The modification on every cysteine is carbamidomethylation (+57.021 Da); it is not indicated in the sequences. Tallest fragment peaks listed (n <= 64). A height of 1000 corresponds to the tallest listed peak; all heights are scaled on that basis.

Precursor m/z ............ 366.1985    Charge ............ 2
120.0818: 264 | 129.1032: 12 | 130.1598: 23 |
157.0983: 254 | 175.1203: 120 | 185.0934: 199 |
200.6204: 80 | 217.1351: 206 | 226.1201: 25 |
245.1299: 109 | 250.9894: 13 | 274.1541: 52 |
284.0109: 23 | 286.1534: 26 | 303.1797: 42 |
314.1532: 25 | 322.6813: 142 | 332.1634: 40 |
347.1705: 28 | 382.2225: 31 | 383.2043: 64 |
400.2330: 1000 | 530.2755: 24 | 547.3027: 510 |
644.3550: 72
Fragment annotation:
175.1203,y1 +R
303.1797,y2 +Q
400.2330,y3 +P
547.3027,y4 +F
274.1541,y4^2
644.3550,y5 +P
322.6813,y5^2
185.0934,b2 +SP
332.1634,b3 +F
286.1534,y2-17
382.2225,y3-18
383.2043,y3-17
530.2755,y4-17
314.1532,b3-18
157.0983,a2
217.1351,int PF-28
226.1201,int PQ
245.1299,int PF
120.0818,F immonium
Possible sequences:
1. SPFPQR	0.99
Precursor mass error: +8.5 ppm; Matched intensity: 95%; Precursor neutral mass: 730.382 Da

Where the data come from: The sample was taken from Homo sapiens. Protease: trypsin. Fragmented using HCD.